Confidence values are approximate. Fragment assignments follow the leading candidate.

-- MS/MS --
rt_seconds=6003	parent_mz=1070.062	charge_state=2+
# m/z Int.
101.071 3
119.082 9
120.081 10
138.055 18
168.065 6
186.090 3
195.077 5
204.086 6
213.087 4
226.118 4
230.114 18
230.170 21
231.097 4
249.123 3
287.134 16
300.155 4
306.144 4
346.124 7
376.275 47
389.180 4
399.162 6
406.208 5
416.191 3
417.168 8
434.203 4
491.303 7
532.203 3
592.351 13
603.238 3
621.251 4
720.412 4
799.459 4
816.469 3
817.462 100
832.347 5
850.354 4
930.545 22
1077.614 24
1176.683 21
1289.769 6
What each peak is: 101.071 Imm-Q, 120.081 Imm-F, 213.087 b2-NH3, 226.118 int. PQ, 230.114 b2, 230.170 tag ion, 231.097 int. TE, 249.123 int. FT, 287.134 b3, 300.155 int. DAI, 306.144 int. GFT, 346.124 int. TED, 376.275 y1, 406.208 a4, 416.191 b4-H2O, 434.203 b4, 491.303 y2, 592.351 y3, 720.412 y4, 799.459 y5-H2O, 817.462 y5, 832.347 b8-H2O, 850.354 b8, 930.545 y6, 1077.614 y7, 1176.683 y8, 1289.769 y9
Sequence: TQGFTEDAIVFLPQTDK(tmt)
Assignment confidence: confident, 99%
Modified residues: a TMT 6/10/11-plex tag on K17
Formula: C94[13C]4H152N21[15N]O31
Explained intensity: 83%

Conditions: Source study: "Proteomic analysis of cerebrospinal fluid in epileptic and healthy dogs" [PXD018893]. The sample analysed here came from Canis lupus familiaris. Sample details: material: cerebrospinal fluid. Digestion was done with trypsin. These spectra were measured on Q Exactive Plus.